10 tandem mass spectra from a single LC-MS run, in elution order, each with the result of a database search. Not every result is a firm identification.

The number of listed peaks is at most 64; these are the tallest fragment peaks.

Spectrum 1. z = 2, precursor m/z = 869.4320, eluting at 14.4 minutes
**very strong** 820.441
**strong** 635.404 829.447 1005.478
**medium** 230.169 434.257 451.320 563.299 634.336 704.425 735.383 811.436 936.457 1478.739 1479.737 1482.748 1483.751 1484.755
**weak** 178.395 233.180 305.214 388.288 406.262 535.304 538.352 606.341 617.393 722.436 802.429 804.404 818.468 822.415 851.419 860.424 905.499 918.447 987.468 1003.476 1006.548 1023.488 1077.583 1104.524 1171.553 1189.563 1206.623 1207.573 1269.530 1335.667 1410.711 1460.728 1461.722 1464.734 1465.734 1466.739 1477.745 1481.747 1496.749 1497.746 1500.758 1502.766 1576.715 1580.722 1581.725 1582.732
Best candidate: (tmtpro)-EEATSNS(ph)PSK(tmtpro) - 99%
What each peak is:
451.32	y(1)
538.35	y(2)
635.40	y(3)
1003.48	y(6)
1104.52	y(7)
434.26	b(1)
563.30	b(2)
634.34	b(3)
735.38	b(4)
822.42	b(5)
936.46	b(6)
617.39	y(3)-H2O
704.43	y(4)-H3PO4
818.47	y(5)-H3PO4
905.50	y(6)-H3PO4
1006.55	y(7)-H3PO4
1077.58	y(8)-H3PO4
1206.62	y(9)-H3PO4
804.40	b(5)-H2O
918.45	b(6)-H2O
1005.48	b(7)-H3PO4
1189.56	b(9)-H3PO4
1269.53	b(9)-H2O
406.26	a(1)
535.30	a(2)
606.34	a(3)
820.44	precursor-H3PO4^2
860.42	precursor-H2O^2
305.21	whole tag

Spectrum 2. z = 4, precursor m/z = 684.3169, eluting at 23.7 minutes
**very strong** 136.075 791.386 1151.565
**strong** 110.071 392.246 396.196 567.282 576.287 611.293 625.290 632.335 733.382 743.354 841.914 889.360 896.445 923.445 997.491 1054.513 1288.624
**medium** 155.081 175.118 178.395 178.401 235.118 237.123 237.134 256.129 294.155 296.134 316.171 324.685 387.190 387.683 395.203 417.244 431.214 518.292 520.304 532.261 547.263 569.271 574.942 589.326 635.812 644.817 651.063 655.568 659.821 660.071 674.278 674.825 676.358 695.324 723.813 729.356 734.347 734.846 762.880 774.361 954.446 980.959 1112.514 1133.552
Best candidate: (tmtpro)-SQS(ph)SDYTGHVHPGTYTNTLER - 80%; else (tmtpro)-SQSS(ph)DYTGHVHPGTYTNTLER - 15%
What each peak is for the first candidate:
175.12	y(1)
417.24	y(3)
518.29	y(4)
632.34	y(5)
733.38	y(6)
896.45	y(7)
997.49	y(8)
1054.51	y(9)
1151.57	y(10)
576.29	y(10)^2
1288.62	y(11)
644.82	y(11)^2
762.88	y(13)^2
791.39	y(14)^2
841.91	y(15)^2
923.45	y(16)^2
980.96	y(17)^2
392.25	b(1)
520.30	b(2)
889.36	b(5)
674.28	b(9)^2
723.81	b(10)^2
1133.55	y(10)-H2O
567.28	y(10)-H2O^2
635.81	y(11)-H2O^2
589.33	b(3)-H3PO4
676.36	b(4)-H3PO4
954.45	b(6)-H3PO4
1112.51	b(8)-H3PO4
625.29	b(9)-H3PO4^2
674.83	b(10)-H3PO4^2
743.35	b(11)-H3PO4^2
659.82	precursor-H3PO4^4
155.08	int. PG
235.12	int. HP
237.13	int. HV
256.13	int. PGT
294.16	int. GHV
296.13	int. TGH
395.20	int. TGHV
431.21	int. GHVH
110.07	Imm-H
136.08	Imm-Y
660.07	precursor-H3PO4^4 13C

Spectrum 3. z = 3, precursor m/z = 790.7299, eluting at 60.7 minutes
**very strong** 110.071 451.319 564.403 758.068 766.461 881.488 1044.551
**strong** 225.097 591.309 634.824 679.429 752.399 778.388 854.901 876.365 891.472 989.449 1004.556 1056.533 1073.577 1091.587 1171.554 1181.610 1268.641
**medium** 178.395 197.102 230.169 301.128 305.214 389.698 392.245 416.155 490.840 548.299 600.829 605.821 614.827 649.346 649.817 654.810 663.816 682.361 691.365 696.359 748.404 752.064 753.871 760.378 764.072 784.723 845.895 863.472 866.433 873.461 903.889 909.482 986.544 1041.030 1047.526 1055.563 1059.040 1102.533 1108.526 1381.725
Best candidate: (tmtpro)-SSS(ph)TELLSHYDSDIK(tmtpro) - 50%; else (tmtpro)-SS(ph)STELLSHYDSDIK(tmtpro) - 35%; else (tmtpro)-SSST(ph)ELLSHYDSDIK(tmtpro) - 10%
What each peak is for the first candidate:
451.32	y(1)
564.40	y(2)
679.43	y(3)
766.46	y(4)
881.49	y(5)
1044.55	y(6)
1181.61	y(7)
591.31	y(7)^2
1268.64	y(8)
634.82	y(8)^2
1381.73	y(9)
691.37	y(9)^2
392.25	b(1)
876.37	b(5)
989.45	b(6)
1102.53	b(7)
663.82	b(9)^2
903.89	b(13)^2
863.47	y(5)-H2O
682.36	y(9)-H2O^2
548.30	b(3)-H3PO4
649.35	b(4)-H3PO4
778.39	b(5)-H3PO4
891.47	b(6)-H3PO4
1004.56	b(7)-H3PO4
1091.59	b(8)-H3PO4
1171.55	b(8)-H2O
614.83	b(9)-H3PO4^2
654.81	b(9)-H2O^2
696.36	b(10)-H3PO4^2
753.87	b(11)-H3PO4^2
854.90	b(13)-H3PO4^2
758.07	precursor-H3PO4^3
784.72	precursor-H2O^3
197.10	int. SH-CO
225.10	int. SH
301.13	int. HY
416.16	int. HYD
110.07	Imm-H
305.21	whole tag

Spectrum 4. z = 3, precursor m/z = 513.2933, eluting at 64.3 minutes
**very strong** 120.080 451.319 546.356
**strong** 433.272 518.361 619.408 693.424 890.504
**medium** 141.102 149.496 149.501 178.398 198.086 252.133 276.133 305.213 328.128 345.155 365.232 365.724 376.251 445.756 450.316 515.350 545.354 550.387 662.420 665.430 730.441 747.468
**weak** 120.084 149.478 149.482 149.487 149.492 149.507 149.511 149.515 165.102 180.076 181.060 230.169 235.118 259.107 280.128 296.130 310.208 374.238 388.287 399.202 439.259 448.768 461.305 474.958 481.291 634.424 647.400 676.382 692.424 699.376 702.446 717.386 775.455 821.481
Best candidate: (tmtpro)-AGIFQS(ph)VK(tmtpro) - 99%
What each peak is:
451.32	y(1)
550.39	y(2)
717.39	y(3)
376.25	b(1)
433.27	b(2)
546.36	b(3)
693.42	b(4)
821.48	b(5)
619.41	y(3)-H3PO4
699.38	y(3)-H2O
310.21	y(3)-H3PO4^2
747.47	y(4)-H3PO4
374.24	y(4)-H3PO4^2
890.50	b(6)-H3PO4
518.36	a(3)
665.43	a(4)
276.13	int. FQ
120.08	Imm-F
305.21	whole tag

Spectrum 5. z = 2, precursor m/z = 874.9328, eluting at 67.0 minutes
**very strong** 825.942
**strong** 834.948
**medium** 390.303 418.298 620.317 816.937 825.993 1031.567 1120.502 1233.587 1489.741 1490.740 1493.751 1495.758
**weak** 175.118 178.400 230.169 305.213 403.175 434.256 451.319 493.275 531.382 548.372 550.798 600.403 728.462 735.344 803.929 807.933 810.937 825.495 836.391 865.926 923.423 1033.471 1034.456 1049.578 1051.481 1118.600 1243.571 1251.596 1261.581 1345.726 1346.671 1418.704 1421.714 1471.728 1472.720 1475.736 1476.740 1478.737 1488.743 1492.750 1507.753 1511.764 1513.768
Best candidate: (tmtpro)-ILS(ph)QSTDSLNMR - 99%
What each peak is:
175.12	y(1)
620.32	y(5)
735.34	y(6)
836.39	y(7)
923.42	y(8)
1051.48	y(9)
418.30	b(1)
531.38	b(2)
403.18	y(3)-NH3
1033.47	y(9)-H2O
1034.46	y(9)-NH3
1120.50	y(10)-H3PO4
1233.59	y(11)-H3PO4
600.40	b(3)-H3PO4
728.46	b(4)-H3PO4
1031.57	b(7)-H3PO4
1118.60	b(8)-H3PO4
1345.73	b(10)-H3PO4
390.30	a(1)
825.94	precursor-H3PO4^2
865.93	precursor-H2O^2
305.21	whole tag

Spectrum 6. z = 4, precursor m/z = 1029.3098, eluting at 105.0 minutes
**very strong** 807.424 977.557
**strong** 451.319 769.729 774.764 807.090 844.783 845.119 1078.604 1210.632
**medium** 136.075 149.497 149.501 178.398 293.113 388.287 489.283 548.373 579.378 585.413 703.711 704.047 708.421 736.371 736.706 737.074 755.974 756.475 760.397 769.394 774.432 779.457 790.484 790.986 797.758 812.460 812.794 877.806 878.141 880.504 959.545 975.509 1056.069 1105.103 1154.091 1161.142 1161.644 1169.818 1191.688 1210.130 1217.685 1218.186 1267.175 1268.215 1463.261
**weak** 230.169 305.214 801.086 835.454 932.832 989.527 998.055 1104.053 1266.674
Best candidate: (tmtpro)-K(tmtpro)K(tmtpro)PEDS(ph)PSDDDVLIVYELTPTAEQK(tmtpro) - 95%
What each peak is:
451.32	y(1)
579.38	y(2)
708.42	y(3)
779.46	y(4)
880.50	y(5)
977.56	y(6)
489.28	y(6)^2
1078.60	y(7)
1191.69	y(8)
1169.82	b(2)
585.41	b(2)^2
755.97	b(5)^2
1104.05	b(11)^2
736.37	b(11)^3
769.39	b(12)^3
1210.13	b(13)^2
807.09	b(13)^3
1266.67	b(14)^2
844.78	b(14)^3
877.81	b(15)^3
959.55	y(6)-H2O
1210.63	y(19)-NH3^2
790.48	b(6)-H3PO4^2
1161.14	b(13)-H3PO4^2
1217.69	b(14)-H3PO4^2
293.11	int. YE
774.43	int. K(tmtpro)PED
136.08	Imm-Y
305.21	whole tag
736.71	b(11)^3 13C
756.48	b(5)^2 13C
769.73	b(12)^3 13C
790.99	b(6)-H3PO4^2 13C
807.42	b(13)^3 13C
845.12	b(14)^3 13C
878.14	b(15)^3 13C
1161.64	b(13)-H3PO4^2 13C
1218.19	b(14)-H3PO4^2 13C

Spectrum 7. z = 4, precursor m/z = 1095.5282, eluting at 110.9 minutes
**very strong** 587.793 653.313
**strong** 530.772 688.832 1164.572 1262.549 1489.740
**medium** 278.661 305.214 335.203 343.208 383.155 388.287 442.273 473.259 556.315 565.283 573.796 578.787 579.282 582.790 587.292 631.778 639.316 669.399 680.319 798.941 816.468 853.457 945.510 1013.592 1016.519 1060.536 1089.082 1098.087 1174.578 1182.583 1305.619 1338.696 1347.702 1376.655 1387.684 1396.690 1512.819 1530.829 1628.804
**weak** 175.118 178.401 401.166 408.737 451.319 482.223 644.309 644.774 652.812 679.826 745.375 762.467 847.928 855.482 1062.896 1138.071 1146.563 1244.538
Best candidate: (tmtpro)-HNLFEDNMALPSES(ph)VSSLTDLK(tmtpro)PPTGSNQAS(ph)PAR - 20%; else (tmtpro)-HNLFEDNMALPSESVS(ph)SLTDLK(tmtpro)PPTGSNQAS(ph)PAR - 15%; else (tmtpro)-HNLFEDNMALPSESVSS(ph)LTDLK(tmtpro)PPTGSNQAS(ph)PAR - 15%; else (tmtpro)-HNLFEDNMALPS(ph)ESVSSLTDLK(tmtpro)PPTGSNQAS(ph)PAR - 15%
What each peak is for the first candidate:
175.12	y(1)
343.21	y(3)
1262.55	y(12)
631.78	y(12)^2
847.93	y(13)^2
442.27	b(1)
556.32	b(2)
278.66	b(2)^2
669.40	b(3)
335.20	b(3)^2
816.47	b(4)
408.74	b(4)^2
945.51	b(5)
473.26	b(5)^2
1060.54	b(6)
530.77	b(6)^2
1174.58	b(7)
587.79	b(7)^2
1305.62	b(8)
653.31	b(8)^2
1376.66	b(9)
688.83	b(9)^2
1489.74	b(10)
745.38	b(10)^2
1164.57	y(12)-H3PO4
1244.54	y(12)-H2O
582.79	y(12)-H3PO4^2
798.94	y(13)-H3PO4^2
855.48	y(14)-H3PO4^2
1396.69	y(24)-H3PO4^2
578.79	b(7)-H2O^2
579.28	b(7)-NH3^2
644.31	b(8)-H2O^2
679.83	b(9)-H2O^2
680.32	b(9)-NH3^2
762.47	int. TDLK(tmtpro)
305.21	whole tag

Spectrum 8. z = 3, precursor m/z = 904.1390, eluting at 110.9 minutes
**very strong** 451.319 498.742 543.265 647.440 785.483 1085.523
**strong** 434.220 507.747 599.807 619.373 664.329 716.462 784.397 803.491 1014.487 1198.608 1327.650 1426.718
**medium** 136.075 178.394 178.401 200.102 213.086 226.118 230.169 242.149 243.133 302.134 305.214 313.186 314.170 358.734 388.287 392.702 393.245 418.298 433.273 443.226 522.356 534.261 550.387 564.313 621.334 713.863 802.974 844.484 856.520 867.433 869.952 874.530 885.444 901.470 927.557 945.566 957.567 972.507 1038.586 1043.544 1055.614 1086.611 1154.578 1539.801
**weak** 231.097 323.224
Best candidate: (tmtpro)-QMGYTEAIEVIQAASS(ph)PVK(tmtpro) - 99%
What each peak is:
451.32	y(1)
550.39	y(2)
647.44	y(3)
901.47	y(5)
972.51	y(6)
1043.54	y(7)
433.27	b(1)
564.31	b(2)
621.33	b(3)
784.40	b(4)
885.44	b(5)
1014.49	b(6)
1085.52	b(7)
1198.61	b(8)
1327.65	b(9)
1426.72	b(10)
1539.80	b(11)
716.46	y(4)-H3PO4
358.73	y(4)-H3PO4^2
803.49	y(5)-H3PO4
874.53	y(6)-H3PO4
945.57	y(7)-H3PO4
1154.58	y(8)-NH3
867.43	b(5)-H2O
200.10	int. QA
213.09	int. TE-H2O
231.10	int. TE
242.15	int. IQ
243.13	int. IE
302.13	int. TEA
313.19	int. IQA
314.17	int. EAI
136.08	Imm-Y
305.21	whole tag

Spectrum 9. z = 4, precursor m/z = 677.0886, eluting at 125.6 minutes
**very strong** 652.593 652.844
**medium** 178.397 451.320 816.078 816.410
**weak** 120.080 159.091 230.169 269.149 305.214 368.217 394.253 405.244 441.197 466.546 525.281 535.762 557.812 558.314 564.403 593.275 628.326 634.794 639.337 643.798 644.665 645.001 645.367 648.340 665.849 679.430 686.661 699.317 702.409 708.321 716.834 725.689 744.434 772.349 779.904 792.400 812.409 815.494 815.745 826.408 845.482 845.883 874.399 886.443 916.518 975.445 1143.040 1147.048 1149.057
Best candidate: (tmtpro)-DGHADAAQDTEQFVATVLQAASR - 90%
What each peak is:
645.37	y(6)
744.43	y(7)
845.48	y(8)
916.52	y(9)
535.76	b(8)^2
593.28	b(9)^2
643.80	b(10)^2
708.32	b(11)^2
772.35	b(12)^2
845.88	b(13)^2
634.79	b(10)-H2O^2
699.32	b(11)-H2O^2
120.08	Imm-F
305.21	whole tag

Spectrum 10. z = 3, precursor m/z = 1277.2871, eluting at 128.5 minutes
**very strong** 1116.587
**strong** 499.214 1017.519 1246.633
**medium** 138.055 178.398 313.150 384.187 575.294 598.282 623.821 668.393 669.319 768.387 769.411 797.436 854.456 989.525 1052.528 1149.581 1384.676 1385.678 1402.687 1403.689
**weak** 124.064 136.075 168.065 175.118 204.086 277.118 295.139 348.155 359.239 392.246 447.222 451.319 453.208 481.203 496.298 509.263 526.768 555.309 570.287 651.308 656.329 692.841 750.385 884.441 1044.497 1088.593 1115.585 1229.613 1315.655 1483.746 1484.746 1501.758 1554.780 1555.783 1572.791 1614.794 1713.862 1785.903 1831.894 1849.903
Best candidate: (tmtpro)-SYIEGYVPSQADVAVFEAVSS(ph)PPPADLC(cam)HALR - 95%
What each peak is:
175.12	y(1)
359.24	y(3)
496.30	y(4)
656.33	y(5)
769.41	y(6)
884.44	y(7)
1052.53	y(9)
526.77	y(9)^2
1149.58	y(10)
575.29	y(10)^2
1246.63	y(11)
623.82	y(11)^2
392.25	b(1)
555.31	b(2)
668.39	b(3)
797.44	b(4)
854.46	b(5)
1017.52	b(6)
1116.59	b(7)
1614.79	b(12)
1713.86	b(13)
1229.61	y(11)-NH3
1315.66	y(12)-H3PO4
1402.69	y(13)-H3PO4
1501.76	y(14)-H3PO4
1572.79	y(15)-H3PO4
989.53	a(6)
1088.59	a(7)
277.12	int. FE
295.14	int. PSQ-H2O
313.15	int. PSQ
348.16	int. FEA
384.19	int. PSQA
447.22	int. YVPS
499.21	int. PSQAD
598.28	int. PSQADV
136.08	Imm-Y
1403.69	y(13)-H3PO4 13C

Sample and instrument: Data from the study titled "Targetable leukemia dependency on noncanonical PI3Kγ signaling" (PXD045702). The biological material was derived from Homo sapiens. Urea lysis, reduction/alkylation, LysC/trypsin digestion, TMTpro-18plex labelling, Fe-NTA phosphopeptide enrichment (mini-phos), StageTip desalting; nanoLC on Accucore C18 column, Orbitrap Fusion Lumos with FAIMSpro, high-resolution MS2. Experimental condition: extract: phosphopeptide enrichment (Fe-NTA). The protease here was trypsin. The peptide ions were fragmented by HCD; the mass spectrometer was Orbitrap Fusion Lumos.